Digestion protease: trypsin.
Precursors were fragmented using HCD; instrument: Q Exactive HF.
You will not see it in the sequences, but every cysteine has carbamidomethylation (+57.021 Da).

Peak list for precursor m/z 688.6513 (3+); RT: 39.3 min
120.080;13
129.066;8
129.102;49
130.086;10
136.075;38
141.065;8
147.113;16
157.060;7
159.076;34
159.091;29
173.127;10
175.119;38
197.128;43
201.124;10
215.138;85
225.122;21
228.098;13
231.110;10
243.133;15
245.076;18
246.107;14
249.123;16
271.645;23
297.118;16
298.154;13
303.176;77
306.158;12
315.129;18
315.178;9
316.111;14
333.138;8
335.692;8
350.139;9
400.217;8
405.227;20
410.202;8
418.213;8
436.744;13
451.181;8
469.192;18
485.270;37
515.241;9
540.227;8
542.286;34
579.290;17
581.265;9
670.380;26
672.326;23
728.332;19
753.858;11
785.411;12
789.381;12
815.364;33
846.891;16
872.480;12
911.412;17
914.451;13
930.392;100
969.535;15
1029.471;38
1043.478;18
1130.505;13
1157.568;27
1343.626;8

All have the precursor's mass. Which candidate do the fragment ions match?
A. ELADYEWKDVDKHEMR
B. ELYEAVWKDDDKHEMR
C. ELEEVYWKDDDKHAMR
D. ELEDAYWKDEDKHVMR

The answer is D, ELEDAYWKDEDKHVMR. For the b and y ions, the match counts are 11 for A, 5 for B, 5 for C and 19 for D.

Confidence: 99%
Ion assignments: 136.075 = Y immonium, 159.091 = W immonium, 175.119 = y1, 215.138 = a2, 225.122 = b2-H2O, 243.133 = b2, 245.076 = ED internal, 271.645 = y4^2, 306.158 = y2, 315.178 = WK internal, 316.111 = EDA internal, 335.692 = y5^2, 405.227 = y3, 469.192 = b4-H2O, 515.241 = y8^2, 540.227 = b5-H2O, 542.286 = y4, 579.290 = y9^2, 670.380 = y5, 672.326 = y10^2, 753.858 = y11^2, 785.411 = y6, 789.381 = y12^2, 846.891 = y13^2, 911.412 = y14^2, 914.451 = y7, 1029.471 = y8, 1157.568 = y9